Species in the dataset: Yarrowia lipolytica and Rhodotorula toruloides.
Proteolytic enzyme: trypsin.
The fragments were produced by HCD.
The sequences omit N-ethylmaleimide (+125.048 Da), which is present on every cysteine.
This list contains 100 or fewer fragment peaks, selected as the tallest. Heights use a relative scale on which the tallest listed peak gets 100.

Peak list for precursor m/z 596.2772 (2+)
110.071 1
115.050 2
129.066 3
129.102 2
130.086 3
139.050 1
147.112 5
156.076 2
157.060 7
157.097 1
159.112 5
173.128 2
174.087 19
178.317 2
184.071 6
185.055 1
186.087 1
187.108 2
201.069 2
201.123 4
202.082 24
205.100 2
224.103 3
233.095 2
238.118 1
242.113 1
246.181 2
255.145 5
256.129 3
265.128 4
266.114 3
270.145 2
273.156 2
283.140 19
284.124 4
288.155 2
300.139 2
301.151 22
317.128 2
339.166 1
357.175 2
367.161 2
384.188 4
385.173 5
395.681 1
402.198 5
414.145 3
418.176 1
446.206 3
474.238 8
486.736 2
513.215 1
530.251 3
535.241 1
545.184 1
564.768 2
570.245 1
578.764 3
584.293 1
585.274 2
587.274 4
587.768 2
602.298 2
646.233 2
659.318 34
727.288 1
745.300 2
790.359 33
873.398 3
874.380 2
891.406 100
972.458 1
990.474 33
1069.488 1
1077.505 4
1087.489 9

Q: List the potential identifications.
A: NSVTMGQCVK (99%)

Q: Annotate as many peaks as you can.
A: 891.41 is y7, 659.32 is y5, 990.47 is y8, 790.36 is y6, 202.08 is b2, 301.15 is b3, 283.14 is b3-H2O, 174.09 is a2, 474.24 is y3, 184.07 is b2-H2O, 159.11 is internal SV-CO, 147.11 is y1, 385.17 is b4-NH3, 402.20 is b4, 284.12 is b3-NH3, 384.19 is b4-H2O, 1077.51 is y9, 587.27 is precursor-H2O++, 201.12 is internal VT, 414.15 is internal GQC, 530.25 is y9-H2O++, 446.21 is y7++, 130.09 is y1-NH3, 873.40 is y7-H2O, 205.10 is internal TM-CO, 602.30 is y4, 317.13 is internal MGQ, 587.77 is precursor-NH3++, 486.74 is y8-H2O++, 246.18 is y2, 187.11 is internal SV, 129.10 is y1-H2O, 270.15 is internal SVT-H2O, 585.27 is y4-NH3, 233.10 is internal TM, 288.16 is internal SVT, 173.13 is internal VT-CO, 874.38 is y7-NH3, 273.16 is a3, 513.22 is internal GQCV, 418.18 is internal TMGQ, 545.18 is internal MGQC, 186.09 is internal GQ, 972.46 is y8-H2O, 185.06 is b2-NH3, 395.68 is y6++

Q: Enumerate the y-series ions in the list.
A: y1, y2, y3, y4, y5, y6, y7, y8 and y9.

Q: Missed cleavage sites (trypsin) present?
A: Zero.

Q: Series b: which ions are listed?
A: b2, b3 and b4.